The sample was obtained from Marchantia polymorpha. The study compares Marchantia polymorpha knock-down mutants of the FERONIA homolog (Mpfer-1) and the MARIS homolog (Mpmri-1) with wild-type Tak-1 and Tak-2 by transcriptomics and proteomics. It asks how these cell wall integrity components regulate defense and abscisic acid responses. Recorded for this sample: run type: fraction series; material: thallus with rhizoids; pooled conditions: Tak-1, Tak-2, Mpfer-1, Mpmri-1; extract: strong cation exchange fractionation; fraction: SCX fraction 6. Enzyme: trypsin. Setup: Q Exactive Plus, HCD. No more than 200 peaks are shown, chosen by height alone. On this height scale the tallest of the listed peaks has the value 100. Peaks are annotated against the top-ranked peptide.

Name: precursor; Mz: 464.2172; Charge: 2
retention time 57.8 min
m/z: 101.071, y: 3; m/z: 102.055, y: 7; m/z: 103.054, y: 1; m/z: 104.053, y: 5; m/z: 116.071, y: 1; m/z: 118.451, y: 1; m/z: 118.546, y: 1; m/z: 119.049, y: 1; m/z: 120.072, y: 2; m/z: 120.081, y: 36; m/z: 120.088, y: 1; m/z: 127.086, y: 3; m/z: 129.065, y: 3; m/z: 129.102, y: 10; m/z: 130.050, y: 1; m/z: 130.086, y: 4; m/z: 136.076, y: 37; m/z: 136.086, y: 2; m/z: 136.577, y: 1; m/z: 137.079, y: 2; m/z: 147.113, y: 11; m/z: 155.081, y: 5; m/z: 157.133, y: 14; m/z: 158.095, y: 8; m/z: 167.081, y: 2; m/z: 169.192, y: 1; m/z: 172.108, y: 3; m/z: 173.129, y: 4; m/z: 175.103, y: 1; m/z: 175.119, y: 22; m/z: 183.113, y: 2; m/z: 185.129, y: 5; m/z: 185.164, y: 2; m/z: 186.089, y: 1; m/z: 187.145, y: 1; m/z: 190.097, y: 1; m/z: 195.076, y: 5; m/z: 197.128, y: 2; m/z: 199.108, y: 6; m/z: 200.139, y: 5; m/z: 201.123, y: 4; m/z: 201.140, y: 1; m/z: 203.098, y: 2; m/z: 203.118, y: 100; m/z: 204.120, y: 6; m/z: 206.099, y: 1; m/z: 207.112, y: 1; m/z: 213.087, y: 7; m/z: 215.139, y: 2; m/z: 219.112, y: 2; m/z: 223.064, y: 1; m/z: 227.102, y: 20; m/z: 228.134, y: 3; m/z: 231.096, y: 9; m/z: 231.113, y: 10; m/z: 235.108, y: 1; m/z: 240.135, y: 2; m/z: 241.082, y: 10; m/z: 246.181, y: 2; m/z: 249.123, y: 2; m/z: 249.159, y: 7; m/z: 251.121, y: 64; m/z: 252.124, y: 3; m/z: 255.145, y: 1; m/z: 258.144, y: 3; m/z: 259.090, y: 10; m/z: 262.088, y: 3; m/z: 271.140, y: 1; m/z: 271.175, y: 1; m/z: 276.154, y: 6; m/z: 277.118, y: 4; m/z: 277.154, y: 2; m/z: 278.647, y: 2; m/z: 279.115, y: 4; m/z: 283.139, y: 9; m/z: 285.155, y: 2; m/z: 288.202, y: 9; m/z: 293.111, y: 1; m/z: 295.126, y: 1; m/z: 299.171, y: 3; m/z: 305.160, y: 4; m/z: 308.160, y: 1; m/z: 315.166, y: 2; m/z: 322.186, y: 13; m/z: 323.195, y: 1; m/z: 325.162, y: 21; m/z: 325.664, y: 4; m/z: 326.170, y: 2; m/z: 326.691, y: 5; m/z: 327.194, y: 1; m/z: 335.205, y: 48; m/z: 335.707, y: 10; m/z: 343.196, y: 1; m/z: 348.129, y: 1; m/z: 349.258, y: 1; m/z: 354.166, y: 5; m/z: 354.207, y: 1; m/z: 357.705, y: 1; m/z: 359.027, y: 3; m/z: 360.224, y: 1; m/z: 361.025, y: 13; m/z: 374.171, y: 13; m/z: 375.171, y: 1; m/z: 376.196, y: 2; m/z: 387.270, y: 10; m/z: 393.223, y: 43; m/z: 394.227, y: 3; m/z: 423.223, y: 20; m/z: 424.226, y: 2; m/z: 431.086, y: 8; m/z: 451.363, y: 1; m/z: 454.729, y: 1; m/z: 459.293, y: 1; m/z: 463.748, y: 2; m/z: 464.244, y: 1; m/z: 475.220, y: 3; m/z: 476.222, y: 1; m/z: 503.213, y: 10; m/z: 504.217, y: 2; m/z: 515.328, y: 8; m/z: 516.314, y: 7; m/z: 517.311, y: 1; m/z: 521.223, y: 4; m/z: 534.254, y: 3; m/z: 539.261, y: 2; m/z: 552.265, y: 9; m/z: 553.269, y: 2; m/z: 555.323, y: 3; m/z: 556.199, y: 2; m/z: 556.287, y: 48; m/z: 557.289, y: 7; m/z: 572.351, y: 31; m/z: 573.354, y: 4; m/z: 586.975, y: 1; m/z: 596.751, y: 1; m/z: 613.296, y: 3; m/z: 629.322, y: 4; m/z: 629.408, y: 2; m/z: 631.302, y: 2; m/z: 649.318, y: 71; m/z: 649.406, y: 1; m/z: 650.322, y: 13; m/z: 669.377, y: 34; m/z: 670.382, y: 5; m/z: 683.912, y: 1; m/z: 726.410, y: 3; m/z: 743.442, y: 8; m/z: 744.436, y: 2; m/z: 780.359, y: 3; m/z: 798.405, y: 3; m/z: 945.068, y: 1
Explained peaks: 102.055 -> imm E | 104.053 -> imm M | 120.081 -> imm F | 129.102 -> y1-H2O | 130.086 -> y1-NH3 | 147.113 -> y1 | 251.121 -> a2 | 252.124 -> a2 isotope | 258.144 -> y2-H2O | 276.154 -> y2 | 279.115 -> b2 | 325.162 -> y5++ | 325.664 -> y5++ isotope | 374.171 -> PEF internal | 375.171 -> PEF internal isotope | 423.223 -> y3 | 424.226 -> y3 isotope | 503.213 -> PEFE internal | 504.217 -> PEFE internal isotope | 534.254 -> y4-H2O | 552.265 -> y4 | 553.269 -> y4 isotope | 631.302 -> y5-H2O | 649.318 -> y5 | 650.322 -> y5 isotope | 780.359 -> y6
Shortlist: {"FMPEFEK": "firm"}
Modified residues: none
Precursor mass error: -1.0 ppm
Intensity explained: 30%
Bond coverage: 6 of 6
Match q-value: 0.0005
Organism: Marchantia polymorpha
Residues the ladder does not order: none
Likely co-fragmented peptide: ALNLGVNVK (2+), giving 185.129 -> b2 | 246.181 -> y2 | 299.171 -> b3 | 360.224 -> y3 | 459.293 -> y4 | 516.314 -> y5 | 743.442 -> y7